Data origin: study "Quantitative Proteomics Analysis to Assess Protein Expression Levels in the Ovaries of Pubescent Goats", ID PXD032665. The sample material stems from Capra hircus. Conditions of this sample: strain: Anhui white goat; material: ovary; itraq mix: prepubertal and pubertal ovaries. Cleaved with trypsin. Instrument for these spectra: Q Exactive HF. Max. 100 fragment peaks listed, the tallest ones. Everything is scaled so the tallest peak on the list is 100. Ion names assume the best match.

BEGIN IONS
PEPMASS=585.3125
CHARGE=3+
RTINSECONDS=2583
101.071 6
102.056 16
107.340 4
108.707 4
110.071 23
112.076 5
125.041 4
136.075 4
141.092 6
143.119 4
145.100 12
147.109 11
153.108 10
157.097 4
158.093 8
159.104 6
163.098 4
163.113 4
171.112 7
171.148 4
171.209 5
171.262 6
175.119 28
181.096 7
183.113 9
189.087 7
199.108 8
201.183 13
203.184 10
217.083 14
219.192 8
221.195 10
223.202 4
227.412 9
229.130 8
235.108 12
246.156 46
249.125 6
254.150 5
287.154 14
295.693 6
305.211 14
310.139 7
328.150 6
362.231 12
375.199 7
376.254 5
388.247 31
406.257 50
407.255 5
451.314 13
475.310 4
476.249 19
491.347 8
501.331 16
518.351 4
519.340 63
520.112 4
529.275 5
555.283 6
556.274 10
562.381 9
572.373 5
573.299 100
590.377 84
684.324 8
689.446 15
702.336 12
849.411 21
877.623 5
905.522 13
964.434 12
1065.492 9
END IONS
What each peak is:
175.119,y1 +R
246.156,y2 +A
375.199,y3 +E
476.249,y4 +T
573.299,y5 +P
287.154,y5^2
702.336,y6 +E
849.411,y7 +F
964.434,y8 +D
1065.492,y9 +T
406.257,b1 +[+304.2054]-T
519.340,b2 +I
590.377,b3 +A
689.446,b4 +V
905.522,b6 +TD
158.093,y1-17
229.130,y2-17
555.283,y5-18
556.274,y5-17
684.324,y6-18
501.331,b2-18
572.373,b3-18
491.347,a2
562.381,a3
143.119,int(AV-28)
171.112,int(AV)
181.096,int(PT-18)
189.087,int(TD-28)
199.108,int(PT)
217.083,int(TD)
310.139,int(EPT-18)
328.150,int(EPT)
102.056,imm E
305.211,tag ion
Sequence: [+304.2054]-TIAVTDFEPTEAR
Reliability: almost certain, 99%
Modifications: an iTRAQ 8-plex tag on the N-terminus
Molecular formula: C70[13C]7H124N19[15N]O26
Theoretical neutral mass: 1752.9201 Da
Intensity explained: 69%